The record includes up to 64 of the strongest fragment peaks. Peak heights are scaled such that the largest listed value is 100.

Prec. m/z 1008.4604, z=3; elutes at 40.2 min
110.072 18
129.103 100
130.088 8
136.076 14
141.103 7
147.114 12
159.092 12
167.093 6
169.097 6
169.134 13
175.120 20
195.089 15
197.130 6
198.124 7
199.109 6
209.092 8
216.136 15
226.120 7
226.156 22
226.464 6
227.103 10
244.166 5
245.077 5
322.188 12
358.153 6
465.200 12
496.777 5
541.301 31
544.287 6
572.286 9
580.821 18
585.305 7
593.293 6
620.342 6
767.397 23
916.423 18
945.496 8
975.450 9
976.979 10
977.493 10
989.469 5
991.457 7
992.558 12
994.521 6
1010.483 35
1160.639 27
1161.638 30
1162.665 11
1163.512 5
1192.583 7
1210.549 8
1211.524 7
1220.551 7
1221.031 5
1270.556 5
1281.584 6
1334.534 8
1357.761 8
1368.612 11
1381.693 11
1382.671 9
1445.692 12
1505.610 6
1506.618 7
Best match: NKGDAVLSYEDPSAAHSAGGFFNNHDFR, fairly high
Molecular formula: C132H187N39O44; Mass error: -0.0 ppm; Intensity explained: 17%; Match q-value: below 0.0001; Residues whose order the peaks leave open: N1-V6, S8-D11, P12-H16, G19-D26
Assigned peaks:
110.072  imm. H
136.076  imm. Y
175.120  y1
226.120  b2-NH3
322.188  y2
585.305  b6
916.423  y17++
1163.512  y21++
1210.549  y10
1211.524  y22-NH3++
1281.584  y11
1368.612  y12

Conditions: Enzyme: trypsin. MS/MS fragmentation: HCD.